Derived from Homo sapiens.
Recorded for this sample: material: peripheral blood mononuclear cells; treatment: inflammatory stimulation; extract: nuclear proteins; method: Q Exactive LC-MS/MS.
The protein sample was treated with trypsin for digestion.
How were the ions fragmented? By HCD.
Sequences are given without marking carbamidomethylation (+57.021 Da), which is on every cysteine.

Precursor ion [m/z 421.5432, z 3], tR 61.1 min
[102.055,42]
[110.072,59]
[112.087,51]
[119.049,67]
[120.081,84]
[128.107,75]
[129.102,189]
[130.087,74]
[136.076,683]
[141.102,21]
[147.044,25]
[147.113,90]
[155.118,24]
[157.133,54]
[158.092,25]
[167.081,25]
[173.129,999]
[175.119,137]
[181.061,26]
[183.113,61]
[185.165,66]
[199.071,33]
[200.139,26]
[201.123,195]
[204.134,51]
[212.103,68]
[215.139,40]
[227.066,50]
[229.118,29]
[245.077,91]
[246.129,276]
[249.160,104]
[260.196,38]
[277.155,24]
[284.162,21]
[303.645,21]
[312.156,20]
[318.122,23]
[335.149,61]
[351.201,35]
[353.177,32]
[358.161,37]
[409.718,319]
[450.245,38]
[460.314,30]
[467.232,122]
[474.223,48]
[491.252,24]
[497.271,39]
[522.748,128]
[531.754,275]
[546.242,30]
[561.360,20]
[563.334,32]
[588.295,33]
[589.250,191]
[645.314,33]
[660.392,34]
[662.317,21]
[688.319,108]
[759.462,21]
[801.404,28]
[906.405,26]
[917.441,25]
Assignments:
mz,ion
175.119,y1
335.149,y2
491.252,y3
246.129,y3++
303.645,y4++
353.177,y5++
409.718,y6++
467.232,y7++
531.754,y8++
588.295,y9++
201.123,b2
158.092,y1-NH3
318.122,y2-NH3
474.223,y3-NH3
589.250,y4-NH3
688.319,y5-NH3
801.404,y6-NH3
522.748,y8-H2O++
183.113,b2-H2O
312.156,b3-H2O
173.129,a2
227.066,internal ED-H2O
229.118,internal DL
245.077,internal ED
358.161,internal LED
102.055,E immonium
112.087,R-NH3 immonium
Putative IDs:
- SLEDLVDRCR (99%)
Mods: only the fixed ones
Elemental formula: C50H87N17O19S
Precursor error: -0.6 ppm
Intensity explained: 59%
Backbone bonds with an ion: 9 of 9
Protein: Nesprin-3 (SYNE3, Q6ZMZ3)
Residues: 635-644
Organism: Homo sapiens
Observed mass: 1261.608 Da